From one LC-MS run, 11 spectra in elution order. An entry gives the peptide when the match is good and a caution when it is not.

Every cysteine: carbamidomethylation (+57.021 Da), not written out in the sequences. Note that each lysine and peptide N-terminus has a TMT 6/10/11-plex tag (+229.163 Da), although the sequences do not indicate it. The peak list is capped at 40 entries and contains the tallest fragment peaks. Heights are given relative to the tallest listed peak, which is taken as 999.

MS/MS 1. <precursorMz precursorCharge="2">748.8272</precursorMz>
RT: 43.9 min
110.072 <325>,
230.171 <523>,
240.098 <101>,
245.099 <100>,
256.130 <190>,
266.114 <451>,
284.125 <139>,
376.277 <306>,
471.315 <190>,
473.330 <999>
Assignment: unknown

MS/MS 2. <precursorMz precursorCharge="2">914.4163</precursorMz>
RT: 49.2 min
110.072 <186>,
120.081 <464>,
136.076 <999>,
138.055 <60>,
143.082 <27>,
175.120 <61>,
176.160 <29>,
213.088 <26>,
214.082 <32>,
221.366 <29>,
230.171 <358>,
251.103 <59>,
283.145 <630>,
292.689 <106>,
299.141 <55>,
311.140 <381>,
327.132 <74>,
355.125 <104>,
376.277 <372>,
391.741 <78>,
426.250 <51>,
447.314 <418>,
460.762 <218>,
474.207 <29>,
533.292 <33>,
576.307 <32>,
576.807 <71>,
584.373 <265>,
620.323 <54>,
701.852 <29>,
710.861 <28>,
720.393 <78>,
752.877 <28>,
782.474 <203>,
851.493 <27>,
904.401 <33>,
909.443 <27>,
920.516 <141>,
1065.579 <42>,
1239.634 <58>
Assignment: no peptide assigned

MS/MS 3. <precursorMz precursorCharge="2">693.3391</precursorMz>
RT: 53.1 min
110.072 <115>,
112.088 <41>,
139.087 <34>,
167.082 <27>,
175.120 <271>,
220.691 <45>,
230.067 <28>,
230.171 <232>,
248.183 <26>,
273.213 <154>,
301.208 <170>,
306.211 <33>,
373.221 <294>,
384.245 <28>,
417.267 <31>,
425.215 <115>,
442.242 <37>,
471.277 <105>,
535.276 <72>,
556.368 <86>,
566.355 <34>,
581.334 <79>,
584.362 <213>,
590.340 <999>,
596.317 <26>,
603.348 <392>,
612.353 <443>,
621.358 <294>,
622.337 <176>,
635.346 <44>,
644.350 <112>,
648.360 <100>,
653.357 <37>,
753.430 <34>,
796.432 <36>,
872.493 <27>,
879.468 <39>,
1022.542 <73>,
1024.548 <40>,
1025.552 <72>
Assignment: AM(ox)SIPTS(ph)PTR
Probability correct: 55%
Peak annotations:
| m/z | ion |
|---|---|
| 112.088 | imm R-NH3 |
| 175.120 | y1 |
| 230.171 | whole tag |
| 273.213 | a1 |
| 301.208 | b1 |
| 373.221 | y3 |
| 384.245 | b2-CH4SO |
| 442.242 | y4-H3PO4 |
| 471.277 | b3-CH4SO |
| 535.276 | b3 |
| 584.362 | b4-CH4SO |
| 644.350 | precursor-H3PO4^2+ |
| 648.360 | b4 |
| 753.430 | y7-H3PO4 |

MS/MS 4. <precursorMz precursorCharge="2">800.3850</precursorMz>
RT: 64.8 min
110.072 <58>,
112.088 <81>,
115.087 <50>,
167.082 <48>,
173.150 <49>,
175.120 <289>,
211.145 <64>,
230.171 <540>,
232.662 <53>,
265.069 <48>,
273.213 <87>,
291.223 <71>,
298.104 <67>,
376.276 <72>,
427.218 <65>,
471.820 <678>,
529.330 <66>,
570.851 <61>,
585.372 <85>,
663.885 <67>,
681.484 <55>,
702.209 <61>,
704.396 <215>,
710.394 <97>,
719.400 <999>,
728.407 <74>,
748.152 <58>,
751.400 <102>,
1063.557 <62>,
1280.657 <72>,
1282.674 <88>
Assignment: not identified

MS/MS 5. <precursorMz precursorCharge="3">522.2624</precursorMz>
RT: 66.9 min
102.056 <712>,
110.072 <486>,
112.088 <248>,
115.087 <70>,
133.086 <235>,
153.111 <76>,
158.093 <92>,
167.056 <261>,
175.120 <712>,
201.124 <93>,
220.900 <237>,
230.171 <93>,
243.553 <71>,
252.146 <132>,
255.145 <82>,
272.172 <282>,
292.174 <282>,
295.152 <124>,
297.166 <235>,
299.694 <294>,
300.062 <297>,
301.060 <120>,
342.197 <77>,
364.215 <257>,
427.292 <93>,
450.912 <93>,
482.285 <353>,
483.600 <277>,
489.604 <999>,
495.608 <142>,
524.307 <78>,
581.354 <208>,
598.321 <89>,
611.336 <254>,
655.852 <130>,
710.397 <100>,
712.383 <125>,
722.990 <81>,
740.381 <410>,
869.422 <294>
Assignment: no peptide assigned

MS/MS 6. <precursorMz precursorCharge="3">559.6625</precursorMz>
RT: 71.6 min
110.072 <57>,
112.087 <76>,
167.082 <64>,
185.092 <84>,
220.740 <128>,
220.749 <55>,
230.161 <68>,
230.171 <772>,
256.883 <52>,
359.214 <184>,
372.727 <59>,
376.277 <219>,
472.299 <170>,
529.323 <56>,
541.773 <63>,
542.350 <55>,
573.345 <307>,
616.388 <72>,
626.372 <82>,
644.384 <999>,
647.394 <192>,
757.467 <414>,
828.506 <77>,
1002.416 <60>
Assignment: unassigned

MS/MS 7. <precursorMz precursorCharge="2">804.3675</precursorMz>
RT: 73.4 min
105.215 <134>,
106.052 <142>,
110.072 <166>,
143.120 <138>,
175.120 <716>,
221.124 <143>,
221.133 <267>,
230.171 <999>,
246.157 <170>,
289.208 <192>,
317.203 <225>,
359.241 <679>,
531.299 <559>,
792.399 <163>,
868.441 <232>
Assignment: SAT(ph)T(ph)LEQEIAR
Probability correct: 40%
Peak annotations:
| m/z | ion |
|---|---|
| 175.120 | y1 |
| 230.171 | whole tag |
| 246.157 | y2 |
| 289.208 | a1 |
| 317.203 | b1 |
| 359.241 | y3 |

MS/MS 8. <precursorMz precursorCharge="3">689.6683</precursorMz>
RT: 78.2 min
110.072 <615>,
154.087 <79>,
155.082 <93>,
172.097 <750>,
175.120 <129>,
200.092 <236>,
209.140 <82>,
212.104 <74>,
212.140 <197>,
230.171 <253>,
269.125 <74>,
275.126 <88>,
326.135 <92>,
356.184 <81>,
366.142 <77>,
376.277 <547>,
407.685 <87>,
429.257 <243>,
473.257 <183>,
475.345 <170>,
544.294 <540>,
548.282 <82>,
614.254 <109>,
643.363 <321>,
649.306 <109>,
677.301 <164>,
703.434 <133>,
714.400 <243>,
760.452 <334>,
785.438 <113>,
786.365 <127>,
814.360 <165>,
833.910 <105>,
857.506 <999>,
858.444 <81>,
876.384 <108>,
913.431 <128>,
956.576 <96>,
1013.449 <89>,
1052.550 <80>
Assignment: T(ph)PWCSVQQGAPQRSR
Probability correct: 50%
Also possible: TPWCS(ph)VQQGAPQRSR (10%)
Too few site-determining ions to place the modification firmly.
Peak annotations (first sequence):
| m/z | ion |
|---|---|
| 175.120 | y1 |
| 230.171 | whole tag |
| 643.363 | y5 |
| 714.400 | y6 |

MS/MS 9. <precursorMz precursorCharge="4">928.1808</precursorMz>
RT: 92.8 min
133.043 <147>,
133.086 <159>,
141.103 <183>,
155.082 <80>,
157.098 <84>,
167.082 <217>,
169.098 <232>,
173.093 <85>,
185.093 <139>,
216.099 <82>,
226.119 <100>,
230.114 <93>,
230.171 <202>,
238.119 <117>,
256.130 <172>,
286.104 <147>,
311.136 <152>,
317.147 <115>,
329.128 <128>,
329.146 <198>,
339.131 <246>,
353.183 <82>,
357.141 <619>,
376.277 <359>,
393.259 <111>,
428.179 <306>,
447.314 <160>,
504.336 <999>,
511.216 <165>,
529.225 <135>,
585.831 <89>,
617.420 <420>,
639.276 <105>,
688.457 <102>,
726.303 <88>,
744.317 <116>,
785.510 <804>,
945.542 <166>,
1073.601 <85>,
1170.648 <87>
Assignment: unknown

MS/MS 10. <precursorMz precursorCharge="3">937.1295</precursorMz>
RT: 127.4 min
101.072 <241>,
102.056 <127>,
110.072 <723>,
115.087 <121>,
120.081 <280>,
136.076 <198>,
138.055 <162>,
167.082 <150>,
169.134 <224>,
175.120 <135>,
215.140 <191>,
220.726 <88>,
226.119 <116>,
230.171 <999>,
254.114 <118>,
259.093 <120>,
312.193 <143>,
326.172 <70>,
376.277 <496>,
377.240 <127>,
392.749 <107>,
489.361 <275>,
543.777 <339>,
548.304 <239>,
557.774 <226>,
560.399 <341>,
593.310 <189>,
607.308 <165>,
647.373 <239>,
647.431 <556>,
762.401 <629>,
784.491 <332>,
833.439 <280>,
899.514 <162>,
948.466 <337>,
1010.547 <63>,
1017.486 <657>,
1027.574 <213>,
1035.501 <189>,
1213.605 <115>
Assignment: no peptide assigned

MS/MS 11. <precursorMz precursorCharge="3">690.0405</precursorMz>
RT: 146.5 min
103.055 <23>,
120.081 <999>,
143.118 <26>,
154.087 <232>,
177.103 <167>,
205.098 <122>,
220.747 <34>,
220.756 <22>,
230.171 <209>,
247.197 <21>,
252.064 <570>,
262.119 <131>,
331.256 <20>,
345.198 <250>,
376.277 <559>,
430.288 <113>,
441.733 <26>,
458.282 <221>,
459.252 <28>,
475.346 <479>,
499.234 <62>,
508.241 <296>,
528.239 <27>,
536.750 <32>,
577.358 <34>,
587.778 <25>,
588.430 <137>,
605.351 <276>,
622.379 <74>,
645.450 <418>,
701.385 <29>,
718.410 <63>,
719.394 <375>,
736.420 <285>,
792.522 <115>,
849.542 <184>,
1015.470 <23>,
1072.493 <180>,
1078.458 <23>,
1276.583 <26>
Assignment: unknown

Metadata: Derived from Mus musculus. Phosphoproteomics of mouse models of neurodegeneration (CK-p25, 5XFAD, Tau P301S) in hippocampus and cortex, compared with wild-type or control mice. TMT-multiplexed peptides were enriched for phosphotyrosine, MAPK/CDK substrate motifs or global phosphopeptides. The proteins had been digested by trypsin. The technique used to fragment the peptides was HCD.